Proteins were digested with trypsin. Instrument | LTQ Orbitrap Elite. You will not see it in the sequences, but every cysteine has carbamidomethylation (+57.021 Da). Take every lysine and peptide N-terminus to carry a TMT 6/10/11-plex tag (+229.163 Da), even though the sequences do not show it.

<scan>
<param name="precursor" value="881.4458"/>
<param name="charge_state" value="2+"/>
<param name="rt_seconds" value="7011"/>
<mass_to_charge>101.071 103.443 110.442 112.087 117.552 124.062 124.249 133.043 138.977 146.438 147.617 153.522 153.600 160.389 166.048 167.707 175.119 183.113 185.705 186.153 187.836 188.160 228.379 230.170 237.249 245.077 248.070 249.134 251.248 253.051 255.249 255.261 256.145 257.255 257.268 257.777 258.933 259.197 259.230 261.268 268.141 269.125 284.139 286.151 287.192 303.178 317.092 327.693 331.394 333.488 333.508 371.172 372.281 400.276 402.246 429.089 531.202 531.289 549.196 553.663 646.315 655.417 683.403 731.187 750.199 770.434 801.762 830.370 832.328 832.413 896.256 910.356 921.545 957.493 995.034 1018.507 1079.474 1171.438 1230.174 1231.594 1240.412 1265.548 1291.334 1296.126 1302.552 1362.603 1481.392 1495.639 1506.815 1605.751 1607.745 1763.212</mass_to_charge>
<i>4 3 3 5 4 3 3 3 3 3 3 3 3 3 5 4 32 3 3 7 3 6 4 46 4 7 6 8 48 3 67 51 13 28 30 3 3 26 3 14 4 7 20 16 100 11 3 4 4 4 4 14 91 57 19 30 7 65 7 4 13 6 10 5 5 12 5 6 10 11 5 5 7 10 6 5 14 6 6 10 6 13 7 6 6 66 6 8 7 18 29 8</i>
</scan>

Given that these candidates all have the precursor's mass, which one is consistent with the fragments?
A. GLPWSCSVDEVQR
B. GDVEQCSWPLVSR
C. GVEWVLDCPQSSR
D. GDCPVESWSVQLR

Candidate A, GLPWSCSVDEVQR.

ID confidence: 0.99
Assigned peaks: {"175.12": "y1", "303.18": "y2", "402.25": "y3", "531.29": "y4", "646.32": "y5", "832.41": "y7", "1079.47": "y9", "1265.55": "y10", "1362.60": "y11", "287.19": "b1", "400.28": "b2", "683.40": "b4", "770.43": "b5", "1231.59": "b9", "286.15": "y2-NH3", "259.20": "a1", "372.28": "a2", "245.08": "int(DE)", "248.07": "int(SC)", "256.15": "int(PW-CO)", "284.14": "int(PW)", "371.17": "int(PWS)", "531.20": "int(PWSC)", "101.07": "immonium Q", "112.09": "immonium R-NH3", "133.04": "immonium C(cam)", "230.17": "tag ion"}